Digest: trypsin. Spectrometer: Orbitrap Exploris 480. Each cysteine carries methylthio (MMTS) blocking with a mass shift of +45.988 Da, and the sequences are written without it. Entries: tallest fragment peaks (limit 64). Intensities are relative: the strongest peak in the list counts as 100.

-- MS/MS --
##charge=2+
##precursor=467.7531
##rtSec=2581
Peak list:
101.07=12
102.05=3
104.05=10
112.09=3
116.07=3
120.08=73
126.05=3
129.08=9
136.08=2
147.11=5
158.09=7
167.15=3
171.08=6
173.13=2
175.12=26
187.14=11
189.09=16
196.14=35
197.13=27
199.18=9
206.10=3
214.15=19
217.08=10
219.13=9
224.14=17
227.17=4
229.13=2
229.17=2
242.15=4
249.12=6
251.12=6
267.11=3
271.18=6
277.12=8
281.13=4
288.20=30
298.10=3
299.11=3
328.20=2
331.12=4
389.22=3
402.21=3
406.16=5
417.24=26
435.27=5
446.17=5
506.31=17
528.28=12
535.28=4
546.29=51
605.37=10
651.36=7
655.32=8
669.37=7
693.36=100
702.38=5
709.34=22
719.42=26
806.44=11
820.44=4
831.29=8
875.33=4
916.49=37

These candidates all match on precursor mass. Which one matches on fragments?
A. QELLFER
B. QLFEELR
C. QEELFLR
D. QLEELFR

Answer: B, QLFEELR.

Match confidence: 99%
Fragment ions:
y1: 175.12
y2: 288.20
y3: 417.24
y4: 546.29
y5: 693.36
y6: 806.44
b2: 242.15
y1-NH3: 158.09
y2-NH3: 271.18
y4-H2O: 528.28
b2-H2O: 224.14
a1: 101.07
int FE-CO: 249.12
int FE: 277.12
int FEE: 406.16
imm(R-NH3): 112.09
imm(F): 120.08